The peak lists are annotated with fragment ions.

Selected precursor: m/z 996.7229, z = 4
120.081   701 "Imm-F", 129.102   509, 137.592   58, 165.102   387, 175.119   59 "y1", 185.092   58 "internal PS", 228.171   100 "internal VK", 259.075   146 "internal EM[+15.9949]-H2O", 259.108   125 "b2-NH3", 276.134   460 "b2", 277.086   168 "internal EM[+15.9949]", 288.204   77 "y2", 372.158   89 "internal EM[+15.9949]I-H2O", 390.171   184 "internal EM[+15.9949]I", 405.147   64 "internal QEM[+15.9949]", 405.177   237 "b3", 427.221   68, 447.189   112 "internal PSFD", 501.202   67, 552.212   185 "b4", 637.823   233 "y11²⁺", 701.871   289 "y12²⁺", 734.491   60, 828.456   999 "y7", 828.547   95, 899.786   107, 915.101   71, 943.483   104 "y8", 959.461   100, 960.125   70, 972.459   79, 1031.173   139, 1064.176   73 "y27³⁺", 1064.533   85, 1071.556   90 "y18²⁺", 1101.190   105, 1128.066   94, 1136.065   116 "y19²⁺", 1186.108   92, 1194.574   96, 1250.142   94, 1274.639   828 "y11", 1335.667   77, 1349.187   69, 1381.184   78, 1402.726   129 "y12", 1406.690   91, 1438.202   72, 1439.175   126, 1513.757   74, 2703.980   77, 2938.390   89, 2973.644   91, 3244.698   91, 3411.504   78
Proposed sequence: FQEM[+15.9949]IETTLDM[+15.9949]DQVENHEFLVKPSFDPNLSELR
Chance of being right: 90%
Modified residues: oxidation on M4 and oxidation on M11; Molecular formula: C174H267N43O60S2; Calculated monoisotopic mass: 3982.8605 Da; Mass error: +0.5 ppm; Share of listed intensity explained: 62%; Bond coverage: 12 of 32; Stretches of unproven order: F1-Q2, I5-E6, T7-V14, N16-V21, P23-F25, P27-E31

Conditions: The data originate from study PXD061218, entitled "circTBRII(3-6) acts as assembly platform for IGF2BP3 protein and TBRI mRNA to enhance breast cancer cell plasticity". Taxon: Homo sapiens. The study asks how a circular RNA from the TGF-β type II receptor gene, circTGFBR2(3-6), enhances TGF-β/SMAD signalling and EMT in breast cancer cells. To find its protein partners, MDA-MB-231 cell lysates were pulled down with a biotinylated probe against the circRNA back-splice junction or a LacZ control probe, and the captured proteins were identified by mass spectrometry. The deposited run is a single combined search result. Experimental condition: strain: MDA-MB-231; material: cell lysate; extract: RNA pull-down with biotinylated antisense probe, on-bead tryptic digest. Peptides were produced with trypsin as the protease. Tandem mass spectra were obtained on Orbitrap Exploris 480 by means of HCD fragmentation.